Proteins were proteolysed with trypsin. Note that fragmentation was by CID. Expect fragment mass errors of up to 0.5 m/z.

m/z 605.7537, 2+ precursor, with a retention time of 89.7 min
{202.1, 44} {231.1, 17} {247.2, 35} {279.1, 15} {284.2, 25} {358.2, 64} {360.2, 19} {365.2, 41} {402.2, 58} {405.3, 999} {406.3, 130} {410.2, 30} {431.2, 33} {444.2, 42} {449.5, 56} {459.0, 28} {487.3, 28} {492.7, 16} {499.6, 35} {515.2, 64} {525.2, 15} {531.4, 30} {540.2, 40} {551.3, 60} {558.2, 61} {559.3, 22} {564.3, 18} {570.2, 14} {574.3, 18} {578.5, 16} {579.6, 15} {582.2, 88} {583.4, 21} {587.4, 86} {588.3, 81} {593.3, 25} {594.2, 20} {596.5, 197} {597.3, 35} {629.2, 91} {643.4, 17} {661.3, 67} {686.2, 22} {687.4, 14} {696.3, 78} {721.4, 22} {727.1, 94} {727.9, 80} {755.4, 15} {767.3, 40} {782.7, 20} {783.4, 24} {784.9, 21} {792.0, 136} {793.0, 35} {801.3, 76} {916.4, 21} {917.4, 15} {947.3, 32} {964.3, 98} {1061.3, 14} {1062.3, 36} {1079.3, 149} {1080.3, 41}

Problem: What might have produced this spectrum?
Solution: WQEANGDYDL
Confidence: 99%

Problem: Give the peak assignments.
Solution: 596.5 is precursor-H2O++; 1079.3 is b9; 964.3 is b8; 629.2 is b5; 582.2 is y5; 696.3 is y6; 801.3 is b7; 515.2 is b4; 444.2 is b3; 1080.3 is b9 isotope; 767.3 is y7; 1062.3 is b9-NH3; 247.2 is y2; 947.3 is b8-NH3; 410.2 is y3; 487.3 is a4; 783.4 is b7-H2O; 686.2 is b6; 583.4 is y5 isotope; 525.2 is y4

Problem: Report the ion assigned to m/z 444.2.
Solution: The ion b3 accounts for m/z 444.2: the first 3 residues (WQE), charge 1+.

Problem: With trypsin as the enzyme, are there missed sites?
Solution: No missed cleavages.